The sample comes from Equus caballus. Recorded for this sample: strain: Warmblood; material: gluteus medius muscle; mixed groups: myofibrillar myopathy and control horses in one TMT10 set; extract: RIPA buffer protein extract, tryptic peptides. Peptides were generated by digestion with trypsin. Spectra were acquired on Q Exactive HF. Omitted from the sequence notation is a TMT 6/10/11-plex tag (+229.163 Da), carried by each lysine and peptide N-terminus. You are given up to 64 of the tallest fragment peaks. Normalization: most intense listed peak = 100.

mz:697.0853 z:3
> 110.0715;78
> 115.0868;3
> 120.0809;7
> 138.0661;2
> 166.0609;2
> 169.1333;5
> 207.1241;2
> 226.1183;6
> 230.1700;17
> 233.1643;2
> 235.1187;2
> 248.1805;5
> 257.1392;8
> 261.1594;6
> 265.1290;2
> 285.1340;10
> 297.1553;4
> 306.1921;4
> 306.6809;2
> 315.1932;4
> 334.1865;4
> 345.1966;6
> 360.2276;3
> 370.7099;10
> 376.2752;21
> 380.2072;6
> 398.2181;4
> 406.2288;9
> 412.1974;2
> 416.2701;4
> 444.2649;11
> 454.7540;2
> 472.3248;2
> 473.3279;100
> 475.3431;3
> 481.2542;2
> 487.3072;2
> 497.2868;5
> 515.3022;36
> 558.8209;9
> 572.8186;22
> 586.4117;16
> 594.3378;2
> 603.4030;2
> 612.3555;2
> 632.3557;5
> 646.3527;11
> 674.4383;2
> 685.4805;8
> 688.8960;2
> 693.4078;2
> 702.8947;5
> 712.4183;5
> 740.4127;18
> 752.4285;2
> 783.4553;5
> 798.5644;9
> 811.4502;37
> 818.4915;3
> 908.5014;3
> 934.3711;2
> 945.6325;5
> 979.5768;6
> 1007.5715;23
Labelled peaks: Imm-H at 110.0715 | Imm-F at 120.0809 | int(PQ) at 226.1183 | intact tag at 230.1700 | int(FL-CO) at 233.1643 | int(HF-CO) at 257.1392 | int(FL) at 261.1594 | int(HF) at 285.1340 | int(APQ) at 297.1553 | int(PVH) at 334.1865 | b1+ at 345.1966 | int(FLV) at 360.2276 | y1+ at 376.2752 | int(HFL) at 398.2181 | a2+ at 416.2701 | b2+ at 444.2649 | y2+ at 473.3279 | int(PVHF) at 481.2542 | a3+ at 487.3072 | b3-H2O+ at 497.2868 | b3+ at 515.3022 | b9++ at 572.8186 | y3+ at 586.4117 | int(PVHFL) at 594.3378 | b4+ at 612.3555 | b10++ at 646.3527 | y4+ at 685.4805 | int(PVHFLV) at 693.4078 | b11++ at 702.8947 | a5+ at 712.4183 | b5+ at 740.4127 | b12++ at 752.4285 | a6+ at 783.4553 | y5+ at 798.5644 | b6+ at 811.4502 | b7+ at 908.5014 | y6+ at 945.6325 | a8+ at 979.5768 | b8+ at 1007.5715
Peptide call: DVAPQAPVHFLVIPK
Assignment confidence: very strong
Other possibilities: none close
Mods: only the fixed ones
Monoisotopic mass: 2088.2501 Da
Precursor mass error: -7.7 ppm
Matched intensity: 85%
Bonds covered: 14 of 14
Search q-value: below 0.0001
Precursor neutral mass: 2088.234 Da
Order not shown by the fragments: none